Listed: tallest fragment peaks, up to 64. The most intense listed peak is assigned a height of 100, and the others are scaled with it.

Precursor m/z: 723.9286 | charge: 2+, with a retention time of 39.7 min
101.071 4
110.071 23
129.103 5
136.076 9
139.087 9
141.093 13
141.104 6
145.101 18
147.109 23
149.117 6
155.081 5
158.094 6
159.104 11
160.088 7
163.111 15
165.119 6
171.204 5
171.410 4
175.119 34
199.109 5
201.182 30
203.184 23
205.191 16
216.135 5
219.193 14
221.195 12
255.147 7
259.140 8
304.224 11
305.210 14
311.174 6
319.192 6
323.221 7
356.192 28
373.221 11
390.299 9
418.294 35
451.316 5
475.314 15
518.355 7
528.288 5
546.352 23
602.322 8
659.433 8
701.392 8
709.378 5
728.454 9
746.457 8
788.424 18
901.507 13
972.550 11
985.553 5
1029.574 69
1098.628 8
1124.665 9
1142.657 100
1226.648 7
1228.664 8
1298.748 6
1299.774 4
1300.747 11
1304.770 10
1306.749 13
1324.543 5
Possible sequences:
1. [iTRAQ8plex]-LGAISVTQPTR (0.99)
Monoisotopic mass: 1445.8509 Da
Share of listed intensity explained: 41%
Cleavages seen: 8 of 10
Precursor neutral mass: 1445.843 Da
Interpreted peaks:
101.071 4 Imm-Q
110.071 23 none
129.103 5 none
136.076 9 none
139.087 9 none
141.093 13 none
141.104 6 none
145.101 18 none
147.109 23 none
149.117 6 none
155.081 5 none
158.094 6 y1-NH3
159.104 11 none
160.088 7 none
163.111 15 none
165.119 6 none
171.204 5 none
171.410 4 none
175.119 34 y1
199.109 5 none
201.182 30 none
203.184 23 none
205.191 16 none
216.135 5 none
219.193 14 none
221.195 12 none
255.147 7 none
259.140 8 y2-NH3
304.224 11 none
305.210 14 tag ion
311.174 6 none
319.192 6 none
323.221 7 none
356.192 28 y3-NH3
373.221 11 y3
390.299 9 a1
418.294 35 b1
451.316 5 none
475.314 15 b2
518.355 7 a3
528.288 5 none
546.352 23 b3
602.322 8 y5
659.433 8 b4
701.392 8 y6
709.378 5 none
728.454 9 b5-H2O
746.457 8 b5
788.424 18 y7
901.507 13 y8
972.550 11 y9
985.553 5 none
1029.574 69 y10
1098.628 8 none
1124.665 9 none
1142.657 100 none
1226.648 7 none
1228.664 8 none
1298.748 6 none
1299.774 4 none
1300.747 11 none
1304.770 10 none
1306.749 13 none
1324.543 5 none

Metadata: organism=Capra hircus. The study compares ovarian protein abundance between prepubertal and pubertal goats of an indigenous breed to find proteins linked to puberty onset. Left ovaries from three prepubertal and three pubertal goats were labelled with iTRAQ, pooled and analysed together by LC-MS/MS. Experimental condition: strain: Anhui white goat; material: ovary; itraq mix: prepubertal and pubertal ovaries. enzyme=trypsin. Spectra from Q Exactive HF.